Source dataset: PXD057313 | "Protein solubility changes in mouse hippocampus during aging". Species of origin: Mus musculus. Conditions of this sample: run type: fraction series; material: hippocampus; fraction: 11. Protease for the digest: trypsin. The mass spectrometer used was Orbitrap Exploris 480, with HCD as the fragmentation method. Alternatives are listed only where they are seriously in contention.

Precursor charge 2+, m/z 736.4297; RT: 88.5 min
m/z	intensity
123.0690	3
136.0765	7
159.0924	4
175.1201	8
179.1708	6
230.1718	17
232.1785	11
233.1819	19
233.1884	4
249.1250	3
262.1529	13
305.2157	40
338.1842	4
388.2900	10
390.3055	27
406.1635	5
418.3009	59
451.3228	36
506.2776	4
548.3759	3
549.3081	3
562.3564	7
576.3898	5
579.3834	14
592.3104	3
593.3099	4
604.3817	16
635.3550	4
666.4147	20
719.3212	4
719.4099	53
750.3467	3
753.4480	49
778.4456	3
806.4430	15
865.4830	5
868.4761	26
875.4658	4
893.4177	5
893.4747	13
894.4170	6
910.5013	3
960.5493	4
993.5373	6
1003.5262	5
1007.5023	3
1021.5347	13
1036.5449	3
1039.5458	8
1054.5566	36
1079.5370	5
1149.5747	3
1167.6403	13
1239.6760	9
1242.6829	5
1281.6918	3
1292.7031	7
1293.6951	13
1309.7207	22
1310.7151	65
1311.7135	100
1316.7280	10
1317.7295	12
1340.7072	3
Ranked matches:
- [TMTpro]-LWDSSQK[TMTpro] (50%)
- [TMTpro]-IWDSSQK[TMTpro] (50%)
Peak annotations, assuming the first:
| m/z | ion |
|---|---|
| 451.3228 | y1 |
| 579.3834 | y2 |
| 666.4147 | y3 |
| 753.4480 | y4 |
| 868.4761 | y5 |
| 1054.5566 | y6 |
| 418.3009 | b1 |
| 604.3817 | b2 |
| 719.4099 | b3 |
| 806.4430 | b4 |
| 893.4747 | b5 |
| 1021.5347 | b6 |
| 562.3564 | y2-NH3 |
| 1036.5449 | y6-H2O |
| 875.4658 | b5-H2O |
| 1003.5262 | b6-H2O |
| 390.3055 | a1 |
| 576.3898 | a2 |
| 778.4456 | a4 |
| 865.4830 | a5 |
| 993.5373 | a6 |
| 159.0924 | immonium W |
| 305.2157 | intact tag |